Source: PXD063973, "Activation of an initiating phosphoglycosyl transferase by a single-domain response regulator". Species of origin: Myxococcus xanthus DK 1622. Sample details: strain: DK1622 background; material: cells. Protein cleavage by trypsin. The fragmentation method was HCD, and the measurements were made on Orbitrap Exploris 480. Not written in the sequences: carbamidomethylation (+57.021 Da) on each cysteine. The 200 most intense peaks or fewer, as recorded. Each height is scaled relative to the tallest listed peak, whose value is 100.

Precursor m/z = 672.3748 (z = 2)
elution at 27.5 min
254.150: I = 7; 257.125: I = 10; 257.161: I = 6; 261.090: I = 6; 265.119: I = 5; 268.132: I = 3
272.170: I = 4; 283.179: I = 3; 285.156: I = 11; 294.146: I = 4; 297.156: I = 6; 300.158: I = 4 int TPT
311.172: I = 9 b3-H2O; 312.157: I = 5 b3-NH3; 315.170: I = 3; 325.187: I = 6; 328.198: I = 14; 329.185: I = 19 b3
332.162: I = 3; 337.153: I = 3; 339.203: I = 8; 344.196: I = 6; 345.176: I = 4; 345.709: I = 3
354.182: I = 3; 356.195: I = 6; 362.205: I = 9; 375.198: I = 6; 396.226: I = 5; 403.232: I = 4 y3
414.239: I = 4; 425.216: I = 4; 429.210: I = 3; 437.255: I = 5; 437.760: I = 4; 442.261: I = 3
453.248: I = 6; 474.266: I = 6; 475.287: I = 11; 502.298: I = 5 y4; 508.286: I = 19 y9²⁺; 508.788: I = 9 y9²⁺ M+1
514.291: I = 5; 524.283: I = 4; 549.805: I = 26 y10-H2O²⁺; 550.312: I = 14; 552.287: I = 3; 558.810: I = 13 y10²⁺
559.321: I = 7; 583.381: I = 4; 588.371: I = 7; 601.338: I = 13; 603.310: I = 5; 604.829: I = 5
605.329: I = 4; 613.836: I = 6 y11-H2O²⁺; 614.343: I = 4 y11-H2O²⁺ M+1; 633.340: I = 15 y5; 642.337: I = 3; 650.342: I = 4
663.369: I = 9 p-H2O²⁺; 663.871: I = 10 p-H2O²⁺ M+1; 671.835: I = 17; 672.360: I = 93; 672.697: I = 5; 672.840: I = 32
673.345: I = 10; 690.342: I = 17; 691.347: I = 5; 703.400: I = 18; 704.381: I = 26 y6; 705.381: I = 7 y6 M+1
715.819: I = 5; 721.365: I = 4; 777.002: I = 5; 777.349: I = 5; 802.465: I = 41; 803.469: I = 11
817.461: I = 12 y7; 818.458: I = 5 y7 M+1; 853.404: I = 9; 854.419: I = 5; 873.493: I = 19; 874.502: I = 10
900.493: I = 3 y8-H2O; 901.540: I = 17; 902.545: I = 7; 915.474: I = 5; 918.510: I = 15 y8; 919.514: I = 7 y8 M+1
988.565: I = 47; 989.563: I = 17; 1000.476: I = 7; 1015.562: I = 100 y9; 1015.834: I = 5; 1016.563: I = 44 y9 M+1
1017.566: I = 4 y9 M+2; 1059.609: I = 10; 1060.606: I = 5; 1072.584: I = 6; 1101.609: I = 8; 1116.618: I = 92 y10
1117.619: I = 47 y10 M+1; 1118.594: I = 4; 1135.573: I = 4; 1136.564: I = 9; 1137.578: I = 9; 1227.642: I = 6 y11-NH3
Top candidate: VQTPTLAMVVER
Certainty: 90%
Elemental formula: C58H102N16O18S; Monoisotopic mass: 1342.7279 Da; Explained intensity: 42%; Backbone bonds with an ion: 8 of 11; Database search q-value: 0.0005; From protein: ATP-dependent DNA helicase RecQ (topB, Q1DEW9); Protein positions: 189-200; Organism: Myxococcus xanthus
Likely interfering peptide: VKEILGPEM(+15.99)FYSEVAER (3+, m/z 671.67): y3 375.198, y4 474.266, b5 583.381, y5 603.310, y6 690.342, y7 853.404, y8 1000.476